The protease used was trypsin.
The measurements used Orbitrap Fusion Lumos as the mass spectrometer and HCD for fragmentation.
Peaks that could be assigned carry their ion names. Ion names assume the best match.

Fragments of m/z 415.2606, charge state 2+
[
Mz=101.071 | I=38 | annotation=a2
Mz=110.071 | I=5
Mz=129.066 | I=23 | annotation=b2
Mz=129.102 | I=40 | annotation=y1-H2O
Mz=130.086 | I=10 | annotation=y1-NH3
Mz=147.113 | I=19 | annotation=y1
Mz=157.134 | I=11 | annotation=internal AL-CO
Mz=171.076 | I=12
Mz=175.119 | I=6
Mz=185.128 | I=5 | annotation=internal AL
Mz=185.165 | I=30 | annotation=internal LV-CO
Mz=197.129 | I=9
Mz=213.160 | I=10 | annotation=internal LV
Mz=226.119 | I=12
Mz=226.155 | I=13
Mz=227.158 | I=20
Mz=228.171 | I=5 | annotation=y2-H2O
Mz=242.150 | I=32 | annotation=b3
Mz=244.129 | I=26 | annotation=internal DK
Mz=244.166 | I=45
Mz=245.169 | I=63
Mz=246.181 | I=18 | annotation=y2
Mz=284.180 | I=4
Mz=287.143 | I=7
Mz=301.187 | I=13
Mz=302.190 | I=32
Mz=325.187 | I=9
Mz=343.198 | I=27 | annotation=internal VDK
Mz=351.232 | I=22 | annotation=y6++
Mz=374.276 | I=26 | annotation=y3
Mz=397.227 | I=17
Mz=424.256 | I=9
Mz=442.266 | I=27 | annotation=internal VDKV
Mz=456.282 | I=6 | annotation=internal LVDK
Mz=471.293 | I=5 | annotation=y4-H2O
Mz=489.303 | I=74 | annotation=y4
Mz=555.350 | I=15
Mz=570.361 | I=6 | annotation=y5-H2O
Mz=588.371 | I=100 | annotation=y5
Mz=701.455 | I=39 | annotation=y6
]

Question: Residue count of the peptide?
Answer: A total of 8 residues.

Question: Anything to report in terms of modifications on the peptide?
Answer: No, there is none to report.

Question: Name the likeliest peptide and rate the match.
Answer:
- GALVDKVK (secure, 99%)